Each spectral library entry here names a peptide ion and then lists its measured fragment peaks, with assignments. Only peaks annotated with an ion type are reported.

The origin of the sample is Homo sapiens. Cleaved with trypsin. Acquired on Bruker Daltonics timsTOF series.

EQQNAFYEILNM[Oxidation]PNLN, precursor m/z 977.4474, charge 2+
<peaks>
325.188 [11] = internal PNL
457.238 [100] = y4
500.213 [8] = b4
553.240 [21] = b5-H2O
571.248 [45] = b5
604.279 [31] = y5
700.301 [19] = b6-H2O
701.289 [24] = b6-NH3
718.315 [83] = b6
831.403 [70] = y7
863.365 [13] = b7-H2O
864.346 [17] = b7-NH3
944.493 [12] = y8
1123.504 [23] = b9
1236.586 [21] = b10
1237.580 [32] = b10 isotope
</peaks>
ID confidence: 0.99